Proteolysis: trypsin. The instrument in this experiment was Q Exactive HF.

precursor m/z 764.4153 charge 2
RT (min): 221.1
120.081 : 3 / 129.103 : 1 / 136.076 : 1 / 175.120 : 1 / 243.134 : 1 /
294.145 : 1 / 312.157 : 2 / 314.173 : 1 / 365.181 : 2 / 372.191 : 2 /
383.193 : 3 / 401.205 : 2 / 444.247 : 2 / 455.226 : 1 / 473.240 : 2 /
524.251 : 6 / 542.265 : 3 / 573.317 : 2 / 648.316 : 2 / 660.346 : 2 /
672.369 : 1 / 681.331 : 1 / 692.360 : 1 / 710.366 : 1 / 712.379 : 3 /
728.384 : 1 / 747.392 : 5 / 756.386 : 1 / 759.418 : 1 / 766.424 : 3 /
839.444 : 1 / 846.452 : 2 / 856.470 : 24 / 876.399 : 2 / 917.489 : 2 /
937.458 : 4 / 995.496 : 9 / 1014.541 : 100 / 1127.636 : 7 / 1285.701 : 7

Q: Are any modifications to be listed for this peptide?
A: Yes. To report: carbamidomethylation on C10.

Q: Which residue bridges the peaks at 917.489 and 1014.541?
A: Measured gap 97.052 versus residue mass 97.053: a match to proline (P).

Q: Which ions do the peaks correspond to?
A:
175.120	y(1)
243.134	b(2)
312.157	b(3)-H2O
314.173	EAL internal
383.193	b(4)-H2O
401.205	b(4)
648.316	y(5)
747.392	y(6)
846.452	y(7)
917.489	y(8)
1014.541	y(9)
1127.636	y(10)
1285.701	y(12)

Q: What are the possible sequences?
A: EISALPAVVC[+57.0215]EALR - 99%

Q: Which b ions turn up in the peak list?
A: b2 and b4.

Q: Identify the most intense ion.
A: At m/z 1014.541 the ion is y(9), which denotes the last 9 residues (PAVVCEALR), charge 1+.